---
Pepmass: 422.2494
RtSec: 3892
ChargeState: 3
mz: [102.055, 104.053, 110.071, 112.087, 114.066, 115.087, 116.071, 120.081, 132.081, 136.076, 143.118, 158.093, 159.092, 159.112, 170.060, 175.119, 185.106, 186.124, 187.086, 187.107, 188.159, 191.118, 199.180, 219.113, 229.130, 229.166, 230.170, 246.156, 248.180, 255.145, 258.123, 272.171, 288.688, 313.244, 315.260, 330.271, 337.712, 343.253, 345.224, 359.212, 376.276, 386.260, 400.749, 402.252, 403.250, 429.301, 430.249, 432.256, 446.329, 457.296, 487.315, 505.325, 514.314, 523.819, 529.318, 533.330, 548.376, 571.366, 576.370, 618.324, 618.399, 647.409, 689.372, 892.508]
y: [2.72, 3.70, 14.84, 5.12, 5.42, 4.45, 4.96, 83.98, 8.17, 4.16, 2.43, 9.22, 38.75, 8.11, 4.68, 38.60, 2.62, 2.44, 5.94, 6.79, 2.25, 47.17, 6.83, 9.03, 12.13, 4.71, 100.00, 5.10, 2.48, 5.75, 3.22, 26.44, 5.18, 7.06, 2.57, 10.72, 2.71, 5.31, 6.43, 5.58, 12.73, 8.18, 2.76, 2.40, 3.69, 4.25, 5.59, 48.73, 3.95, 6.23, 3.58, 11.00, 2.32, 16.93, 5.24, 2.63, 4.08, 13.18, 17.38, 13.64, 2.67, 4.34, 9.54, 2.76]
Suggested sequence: AFK[TMT6plex]AWSVAR
Confidence: high
PTMs: a TMT 6/10/11-plex tag on K3; Formula: C57[13C]4H94N15[15N]O13; Precursor mass error: -2.1 ppm; Share of listed intensity explained: 66%; Bond coverage: 7 of 8; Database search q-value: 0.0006; Residues the ladder does not order: A1-F2
What each peak is: y1 (175.119) | y2 (246.156) | y3 (345.224) | y4 (432.256) | y6 (689.372) | y7++ (523.819) | b2 (219.113) | b3 (576.370) | b3++ (288.688) | b4 (647.409) | y1-NH3 (158.093) | y2-NH3 (229.130) | a2 (191.118) | a3 (548.376) | int SV-CO (159.112) | int SV (187.107) | int AW (258.123) | int K[TMT6plex]A (429.301) | immonium R-NH3 (112.087) | immonium F (120.081) | immonium W (159.092) | whole tag (230.170)

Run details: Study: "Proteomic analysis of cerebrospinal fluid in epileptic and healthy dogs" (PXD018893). Organism of origin: Canis lupus familiaris. Sample conditions: material: cerebrospinal fluid. Digest: trypsin. The instrument was Q Exactive Plus.